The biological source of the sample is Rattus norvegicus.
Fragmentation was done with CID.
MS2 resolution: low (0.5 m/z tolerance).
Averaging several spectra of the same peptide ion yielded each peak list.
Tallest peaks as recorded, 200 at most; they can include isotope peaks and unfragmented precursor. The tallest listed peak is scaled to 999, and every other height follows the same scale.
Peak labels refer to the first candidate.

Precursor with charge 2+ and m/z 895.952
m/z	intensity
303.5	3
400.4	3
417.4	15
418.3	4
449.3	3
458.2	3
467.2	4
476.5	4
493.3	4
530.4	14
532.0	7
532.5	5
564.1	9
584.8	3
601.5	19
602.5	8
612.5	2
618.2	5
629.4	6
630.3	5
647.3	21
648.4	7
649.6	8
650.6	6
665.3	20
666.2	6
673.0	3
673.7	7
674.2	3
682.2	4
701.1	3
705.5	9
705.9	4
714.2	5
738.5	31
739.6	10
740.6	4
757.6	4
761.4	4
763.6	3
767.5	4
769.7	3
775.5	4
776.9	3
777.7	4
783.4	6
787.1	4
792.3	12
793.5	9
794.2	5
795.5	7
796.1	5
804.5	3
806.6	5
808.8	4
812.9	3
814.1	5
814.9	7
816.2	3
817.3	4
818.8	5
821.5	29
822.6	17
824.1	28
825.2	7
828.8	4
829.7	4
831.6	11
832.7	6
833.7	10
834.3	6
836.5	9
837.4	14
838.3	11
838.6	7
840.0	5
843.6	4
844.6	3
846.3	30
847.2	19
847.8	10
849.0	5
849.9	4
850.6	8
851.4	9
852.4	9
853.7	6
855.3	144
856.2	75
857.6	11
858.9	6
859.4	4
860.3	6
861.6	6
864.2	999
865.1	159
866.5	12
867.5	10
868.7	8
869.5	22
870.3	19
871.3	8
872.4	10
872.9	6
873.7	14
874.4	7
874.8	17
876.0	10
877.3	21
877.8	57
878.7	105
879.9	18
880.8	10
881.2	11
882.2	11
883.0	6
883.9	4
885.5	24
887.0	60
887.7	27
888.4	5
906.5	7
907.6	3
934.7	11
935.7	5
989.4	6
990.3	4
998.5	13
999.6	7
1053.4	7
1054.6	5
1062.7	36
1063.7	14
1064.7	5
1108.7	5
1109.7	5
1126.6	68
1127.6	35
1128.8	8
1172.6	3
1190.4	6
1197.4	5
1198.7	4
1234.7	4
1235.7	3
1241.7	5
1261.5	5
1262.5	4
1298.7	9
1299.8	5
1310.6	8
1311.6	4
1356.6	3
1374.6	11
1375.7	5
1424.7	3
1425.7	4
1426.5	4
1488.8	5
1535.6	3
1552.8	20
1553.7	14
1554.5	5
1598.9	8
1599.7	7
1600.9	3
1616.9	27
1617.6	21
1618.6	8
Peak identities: 738.5 y(6); 885.5 y(7) +M[+15.9949]; 1126.6 y(9) +KI; 824.1 y(14)++; 665.3 b(7); 1616.9 b(15); 647.3 b(7)-H2O; 887.0 precursor-H2O++; 648.4 b(7)-H2O iso1; 666.2 b(7) iso1; 739.6 y(6) iso1; 1127.6 y(9) iso1
Proposed peptide: GSGYQGDKIM[+15.9949]HAINKR, good, 90%
Protein match: Dipeptidyl peptidase 4 (Dpp4, P14740); Position in protein: 583-598; Protein's organism: Rattus norvegicus; Residues the ladder does not order: G1-S2, G3-D7, K8-I9, H11-K15